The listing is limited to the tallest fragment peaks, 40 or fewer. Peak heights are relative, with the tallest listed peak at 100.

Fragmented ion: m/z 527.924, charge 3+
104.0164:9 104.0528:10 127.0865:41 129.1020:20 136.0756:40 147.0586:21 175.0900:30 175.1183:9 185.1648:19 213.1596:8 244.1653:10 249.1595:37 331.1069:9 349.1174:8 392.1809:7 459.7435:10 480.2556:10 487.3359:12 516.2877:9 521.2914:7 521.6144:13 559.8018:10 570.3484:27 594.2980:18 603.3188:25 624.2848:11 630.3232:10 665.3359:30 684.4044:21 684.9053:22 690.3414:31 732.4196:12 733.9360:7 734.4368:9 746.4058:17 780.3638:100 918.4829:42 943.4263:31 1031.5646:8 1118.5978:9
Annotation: 487.34 [y4], 732.42 [y6 +NM], 918.48 [y8 +GE], 459.74 [y8^2], 1031.56 [y9 +I], 516.29 [y9^2], 1118.60 [y10 +S], 559.80 [y10^2], 603.32 [y11^2 +S], 690.34 [y12^2 +C[Propionamide]], 129.10 [y1-H2O], 175.09 [a2], 331.11 [int(C[Propionamide]SS-H2O)], 349.12 [int(C[Propionamide]SS)], 104.05 [immonium M]
Candidates:
1. AMC[Propionamide]SSIGENMALRK	90%
Modified residues: propionamide on C3 | Formula: C63H112N20O21S3 | Theoretical neutral mass: 1580.7473 Da | Bond coverage: 7 of 13 | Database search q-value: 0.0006 | Source protein: Elongation factor Ts (tsf, B2UPX5) | Organism: Akkermansia muciniphila

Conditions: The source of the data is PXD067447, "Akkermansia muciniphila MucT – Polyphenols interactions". Organism(s): Akkermansia muciniphila ATCC BAA-835. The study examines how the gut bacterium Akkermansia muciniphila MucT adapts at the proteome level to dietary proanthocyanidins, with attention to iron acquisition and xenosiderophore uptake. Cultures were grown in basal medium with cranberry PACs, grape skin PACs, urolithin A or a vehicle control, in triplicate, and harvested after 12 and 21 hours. Sample details: strain: MucT (ATCC BAA-835); material: cells; medium: basal medium; treatment: vehicle control; time: 21 h. Protein cleavage by trypsin. MS2 spectra: HCD, acquired on Orbitrap Exploris 480.